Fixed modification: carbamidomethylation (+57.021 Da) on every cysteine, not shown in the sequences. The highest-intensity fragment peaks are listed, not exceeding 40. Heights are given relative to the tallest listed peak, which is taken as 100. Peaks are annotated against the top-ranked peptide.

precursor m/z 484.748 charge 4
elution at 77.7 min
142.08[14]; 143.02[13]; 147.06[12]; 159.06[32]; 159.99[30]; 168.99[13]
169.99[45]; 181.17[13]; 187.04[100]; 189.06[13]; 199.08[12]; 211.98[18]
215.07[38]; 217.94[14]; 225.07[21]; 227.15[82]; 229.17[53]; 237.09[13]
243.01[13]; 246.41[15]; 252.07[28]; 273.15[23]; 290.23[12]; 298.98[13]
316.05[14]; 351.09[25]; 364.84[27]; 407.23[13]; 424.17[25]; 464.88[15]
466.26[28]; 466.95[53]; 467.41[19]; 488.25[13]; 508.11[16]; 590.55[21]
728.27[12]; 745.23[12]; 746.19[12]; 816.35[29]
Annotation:
147.06: y1
351.09: y3
488.25: y4
745.23: y6
816.35: y7
215.07: b2
187.04: a2
728.27: y6-NH3 or a6
159.06: imm(W)
ID: DVIWELLNHAQEHFGK (confidence 85%)
Modifications: none; Molecular formula: C89H130N24O25; Calculated mass: 1934.9639 Da; Bond coverage: 6 of 15; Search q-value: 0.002; Termini: one end was not made by the enzyme

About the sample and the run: The sample was digested using trypsin. The technique used to fragment the peptides was HCD. Low-resolution MS/MS; allow 0.5 m/z on fragment masses.